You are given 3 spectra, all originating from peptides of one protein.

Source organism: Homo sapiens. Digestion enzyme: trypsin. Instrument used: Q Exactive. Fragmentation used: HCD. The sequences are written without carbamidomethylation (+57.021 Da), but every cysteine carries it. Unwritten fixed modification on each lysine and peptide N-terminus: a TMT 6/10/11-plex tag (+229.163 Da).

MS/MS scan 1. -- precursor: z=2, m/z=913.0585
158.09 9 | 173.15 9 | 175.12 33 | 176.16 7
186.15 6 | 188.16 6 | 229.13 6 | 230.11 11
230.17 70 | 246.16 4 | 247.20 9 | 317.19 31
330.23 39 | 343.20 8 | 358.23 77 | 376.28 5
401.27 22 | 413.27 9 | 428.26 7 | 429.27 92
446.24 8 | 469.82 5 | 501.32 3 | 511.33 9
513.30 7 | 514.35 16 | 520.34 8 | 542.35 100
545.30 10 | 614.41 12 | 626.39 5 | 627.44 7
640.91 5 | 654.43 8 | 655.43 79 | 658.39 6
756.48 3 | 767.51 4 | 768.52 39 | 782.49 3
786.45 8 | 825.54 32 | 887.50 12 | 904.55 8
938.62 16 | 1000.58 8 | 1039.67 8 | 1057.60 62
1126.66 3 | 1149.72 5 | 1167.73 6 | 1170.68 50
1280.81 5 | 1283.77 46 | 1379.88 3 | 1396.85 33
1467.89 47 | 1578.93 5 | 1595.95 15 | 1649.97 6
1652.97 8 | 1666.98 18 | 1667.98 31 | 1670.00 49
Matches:
#1 QALLLGLTQLVEAAR (very high, 99%)
Annotated peaks:
158.09 y1-NH3
175.12 y1
229.13 y2-NH3
230.11 internal TQ
230.17 whole tag
246.16 y2
317.19 y3
330.23 a1
343.20 internal LTQ
358.23 b1
401.27 a2
429.27 b2
446.24 y4
514.35 a3
542.35 b3
545.30 y5
627.44 a4
655.43 b4
658.39 y6
768.52 b5
786.45 y7
825.54 b6
887.50 y8
904.55 prec-NH3++
938.62 b7
1000.58 y9
1039.67 b8
1057.60 y10
1149.72 b9-H2O
1167.73 b9
1170.68 y11
1280.81 b10
1283.77 y12
1379.88 b11
1396.85 y13
1467.89 y14

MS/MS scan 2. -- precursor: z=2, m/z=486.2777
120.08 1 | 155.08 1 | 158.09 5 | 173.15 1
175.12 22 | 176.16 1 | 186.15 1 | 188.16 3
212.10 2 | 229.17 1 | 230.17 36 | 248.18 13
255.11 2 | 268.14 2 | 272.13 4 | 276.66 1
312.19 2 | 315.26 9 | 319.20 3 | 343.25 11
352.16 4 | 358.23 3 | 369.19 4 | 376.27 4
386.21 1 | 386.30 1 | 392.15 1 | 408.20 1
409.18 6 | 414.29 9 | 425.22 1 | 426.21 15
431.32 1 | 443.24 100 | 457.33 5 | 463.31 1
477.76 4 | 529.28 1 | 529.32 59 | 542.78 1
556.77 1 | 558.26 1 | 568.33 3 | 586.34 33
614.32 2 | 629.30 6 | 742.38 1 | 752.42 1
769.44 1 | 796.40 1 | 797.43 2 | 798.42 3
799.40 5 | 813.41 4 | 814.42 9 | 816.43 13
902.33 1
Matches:
#1 LADGPNR (very high, 99%)
Annotated peaks:
155.08 internal GP
158.09 y1-NH3
175.12 y1
212.10 internal PN
230.17 whole tag
272.13 y2-NH3
315.26 a1
343.25 b1
369.19 y3-NH3
386.21 y3
386.30 a2
414.29 b2
425.22 y4-H2O
426.21 y4-NH3
443.24 y4
477.76 prec-NH3++
529.32 b3
558.26 y5
568.33 b4-H2O
586.34 b4
629.30 y6
769.44 a6
797.43 b6

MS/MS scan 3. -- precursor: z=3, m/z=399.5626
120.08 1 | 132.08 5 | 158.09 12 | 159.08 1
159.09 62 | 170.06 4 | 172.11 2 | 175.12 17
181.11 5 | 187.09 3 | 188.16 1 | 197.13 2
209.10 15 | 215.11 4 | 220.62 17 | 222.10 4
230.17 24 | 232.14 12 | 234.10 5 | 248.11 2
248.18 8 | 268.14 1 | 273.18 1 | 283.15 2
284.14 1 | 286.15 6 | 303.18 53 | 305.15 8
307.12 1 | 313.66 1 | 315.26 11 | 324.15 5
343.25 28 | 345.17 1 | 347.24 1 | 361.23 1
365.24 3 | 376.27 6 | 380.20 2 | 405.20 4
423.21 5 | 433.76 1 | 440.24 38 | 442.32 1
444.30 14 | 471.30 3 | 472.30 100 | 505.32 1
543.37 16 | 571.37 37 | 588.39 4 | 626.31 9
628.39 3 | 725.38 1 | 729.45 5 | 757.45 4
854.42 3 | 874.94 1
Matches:
#1 LEVWHAGR (very high, 99%)
Annotated peaks:
158.09 y1-NH3
159.09 imm. W
175.12 y1
181.11 internal HA-CO
209.10 internal HA
215.11 y2-NH3
220.62 y4++
230.17 whole tag
232.14 y2
286.15 y3-NH3
303.18 y3
305.15 y5-NH3++
313.66 y5++
315.26 a1
324.15 internal WH
343.25 b1
423.21 y4-NH3
440.24 y4
444.30 a2
472.30 b2
543.37 a3
571.37 b3
626.31 y5
725.38 y6
729.45 a4
757.45 b4
854.42 y7

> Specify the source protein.
Soluble scavenger receptor cysteine-rich domain-containing protein SSC5D (SSC5D, A1L4H1).